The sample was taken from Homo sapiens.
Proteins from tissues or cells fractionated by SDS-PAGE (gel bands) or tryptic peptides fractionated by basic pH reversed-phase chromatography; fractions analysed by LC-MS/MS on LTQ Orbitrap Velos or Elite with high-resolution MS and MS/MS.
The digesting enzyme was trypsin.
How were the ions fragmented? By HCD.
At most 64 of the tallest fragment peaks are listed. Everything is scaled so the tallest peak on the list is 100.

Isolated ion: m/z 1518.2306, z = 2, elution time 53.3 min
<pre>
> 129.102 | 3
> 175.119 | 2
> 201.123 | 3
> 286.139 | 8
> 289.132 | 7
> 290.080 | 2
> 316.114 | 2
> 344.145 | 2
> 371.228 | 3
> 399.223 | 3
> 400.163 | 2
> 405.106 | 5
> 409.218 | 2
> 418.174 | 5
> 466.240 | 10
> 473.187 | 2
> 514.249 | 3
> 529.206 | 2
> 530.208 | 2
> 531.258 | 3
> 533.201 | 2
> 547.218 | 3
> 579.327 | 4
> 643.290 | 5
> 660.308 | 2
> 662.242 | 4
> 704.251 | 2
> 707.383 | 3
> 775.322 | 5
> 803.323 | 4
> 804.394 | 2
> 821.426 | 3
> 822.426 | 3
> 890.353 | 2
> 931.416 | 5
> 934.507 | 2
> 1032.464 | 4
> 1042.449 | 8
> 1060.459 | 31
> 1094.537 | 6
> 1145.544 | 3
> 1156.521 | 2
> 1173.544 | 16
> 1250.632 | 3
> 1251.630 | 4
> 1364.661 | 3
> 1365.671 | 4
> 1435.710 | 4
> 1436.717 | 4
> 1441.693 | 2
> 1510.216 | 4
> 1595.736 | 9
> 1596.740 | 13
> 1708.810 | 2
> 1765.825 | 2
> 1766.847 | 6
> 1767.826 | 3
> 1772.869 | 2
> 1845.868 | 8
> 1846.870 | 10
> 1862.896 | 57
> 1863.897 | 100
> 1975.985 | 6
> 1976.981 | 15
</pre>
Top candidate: AVDIDEC(+57.02)KEIPGIC(+57.02)ANGVC(+57.02)INQIGSFR
Estimated confidence: high
Chemical formula: C127H207N37O43S3 | Monoisotopic mass: 3034.4311 Da | Precursor error: +5.1 ppm | Protein's organism: Homo sapiens
Ions assigned: y1 at 175.119; b3 at 286.139; int(C(+57.02)K) at 289.132; int(EC(+57.02)) at 290.080; int(DID) at 344.145; a4 at 371.228; b4 at 399.223; int(EC(+57.02)K-H2O) at 400.163; int(DEC(+57.02)) at 405.106; y3 at 409.218; int(EC(+57.02)K) at 418.174; y4 at 466.240; int(DIDE) at 473.187; b5 at 514.249; int(C(+57.02)KEI) at 531.258; int(DEC(+57.02)K) at 533.201; int(EC(+57.02)KE) at 547.218; y5 at 579.327; b6 at 643.290; y6 at 707.383; b7 at 803.323; y7-NH3 at 804.394; y7 at 821.426; b8 at 931.416; y8 at 934.507; a9 at 1032.464; b9-H2O at 1042.449; b9 at 1060.459; y9 at 1094.537; a10 at 1145.544; b10-NH3 at 1156.521; b10 at 1173.544; y11 at 1250.632; y11 iso1 at 1251.630; y12 at 1364.661; y12 iso1 at 1365.671; y13 at 1435.710; y13 iso1 at 1436.717; y14 at 1595.736; y14 iso1 at 1596.740; y15 at 1708.810; y17-NH3 at 1845.868; y17-NH3 iso1 at 1846.870; y17 at 1862.896; y17 iso1 at 1863.897; y18 at 1975.985